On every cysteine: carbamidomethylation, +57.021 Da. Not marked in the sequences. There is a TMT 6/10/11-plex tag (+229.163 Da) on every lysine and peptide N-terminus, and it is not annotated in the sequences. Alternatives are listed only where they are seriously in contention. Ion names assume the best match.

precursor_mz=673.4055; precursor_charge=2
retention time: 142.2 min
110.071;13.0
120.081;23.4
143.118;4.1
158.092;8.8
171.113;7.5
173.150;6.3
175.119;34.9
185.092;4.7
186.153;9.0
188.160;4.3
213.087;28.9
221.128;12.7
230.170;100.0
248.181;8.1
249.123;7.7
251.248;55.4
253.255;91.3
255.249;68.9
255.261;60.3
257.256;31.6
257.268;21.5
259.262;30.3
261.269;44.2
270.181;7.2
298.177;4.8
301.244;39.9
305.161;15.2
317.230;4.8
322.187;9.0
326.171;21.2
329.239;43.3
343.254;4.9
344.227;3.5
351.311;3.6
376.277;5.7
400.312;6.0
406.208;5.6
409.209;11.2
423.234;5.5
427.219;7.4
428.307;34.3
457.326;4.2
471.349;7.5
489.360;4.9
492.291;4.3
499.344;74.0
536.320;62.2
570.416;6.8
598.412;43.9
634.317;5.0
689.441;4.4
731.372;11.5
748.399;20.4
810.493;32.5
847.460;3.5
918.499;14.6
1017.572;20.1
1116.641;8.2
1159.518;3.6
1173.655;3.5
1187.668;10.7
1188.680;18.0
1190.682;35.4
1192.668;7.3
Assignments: {"immonium F": 120.08, "internal VA-CO": 143.12, "y1-NH3": 158.09, "internal VA": 171.11, "y1": 175.12, "internal PD-CO": 185.09, "internal PD": 213.09, "internal TF-CO": 221.13, "cleaved tag": 230.17, "internal TF": 249.12, "internal VAV": 270.18, "a1": 301.24, "y2-NH3": 305.16, "y2": 322.19, "internal PDL": 326.17, "b1": 329.24, "a2": 400.31, "y3-NH3": 406.21, "y3": 423.23, "internal PDLT": 427.22, "b2": 428.31, "a3": 471.35, "b3": 499.34, "y4": 536.32, "a4": 570.42, "b4": 598.41, "y5-NH3": 634.32, "y6-NH3": 731.37, "y6": 748.40, "b6": 810.49, "y7": 847.46, "y8": 918.50, "y9": 1017.57}
Top candidate: VVAVPDLTFR, 99%
PTMs: only the fixed ones; Calculated monoisotopic mass: 1344.7968 Da; Precursor error: -0.3 ppm; Intensity explained: 55%; Backbone bonds with an ion: 8 of 9; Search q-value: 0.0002

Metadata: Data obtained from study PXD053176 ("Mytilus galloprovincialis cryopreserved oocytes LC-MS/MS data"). The sample originates from Mytilus galloprovincialis. Sample details: material: oocytes; multiplexed conditions: seawater control, DMSO 1.5 M, ethylene glycol 1.5 M, each cryoprotectant with flash freezing or monitored slow freezing; fraction: 7. Protein cleavage by trypsin. The instrument in this experiment was LTQ Orbitrap Elite.